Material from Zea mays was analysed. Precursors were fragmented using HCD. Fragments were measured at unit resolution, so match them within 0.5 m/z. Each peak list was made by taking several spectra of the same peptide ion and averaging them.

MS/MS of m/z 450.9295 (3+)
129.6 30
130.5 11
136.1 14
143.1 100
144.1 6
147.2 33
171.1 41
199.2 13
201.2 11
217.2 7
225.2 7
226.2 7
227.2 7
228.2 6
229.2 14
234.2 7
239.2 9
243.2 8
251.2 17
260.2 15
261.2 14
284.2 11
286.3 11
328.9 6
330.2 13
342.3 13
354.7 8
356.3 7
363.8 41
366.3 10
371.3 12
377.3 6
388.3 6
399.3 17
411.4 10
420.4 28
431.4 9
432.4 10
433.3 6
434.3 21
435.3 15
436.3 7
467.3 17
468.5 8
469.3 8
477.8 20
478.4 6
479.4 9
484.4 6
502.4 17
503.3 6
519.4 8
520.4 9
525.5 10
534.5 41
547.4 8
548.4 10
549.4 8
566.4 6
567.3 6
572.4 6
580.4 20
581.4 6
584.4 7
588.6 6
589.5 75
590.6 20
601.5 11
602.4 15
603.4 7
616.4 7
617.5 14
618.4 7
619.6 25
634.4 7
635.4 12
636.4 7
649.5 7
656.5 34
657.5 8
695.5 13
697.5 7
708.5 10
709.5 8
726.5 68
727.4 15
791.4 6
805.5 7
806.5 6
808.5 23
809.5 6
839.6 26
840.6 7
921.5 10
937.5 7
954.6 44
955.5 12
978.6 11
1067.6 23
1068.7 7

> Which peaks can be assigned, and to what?
147.2 y1, 260.2 y2, 388.3 y3, 502.4 y4, 589.5 y5, 726.5 y6, 363.8 y6^2, 839.6 y7, 420.4 y7^2, 954.6 y8, 477.8 y8^2, 1067.6 y9, 534.5 y9^2, 619.6 y11^2, 171.1 b2, 284.2 b3, 371.3 y3-NH3, 572.4 y5-NH3, 708.5 y6-H2O, 411.4 y7-H2O^2, 937.5 y8-NH3, 525.5 y9-H2O^2, 143.1 a2, 503.3 y4 iso1, 590.6 y5 iso1, 727.4 y6 iso1, 840.6 y7 iso1, 955.5 y8 iso1, 1068.7 y9 iso1

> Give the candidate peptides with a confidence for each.
LGILDLHSNQLK (99%)

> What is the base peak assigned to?
m/z 143.1: a2, the first 2 residues (LG), charge 1+, minus CO.

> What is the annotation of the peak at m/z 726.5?
m/z 726.5 is assigned as y6, that is, the last 6 residues (HSNQLK), charge 1+.

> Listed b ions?
b2 and b3.

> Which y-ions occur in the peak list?
y1, y2, y3, y4, y5, y6, y7, y8, y9 and y11.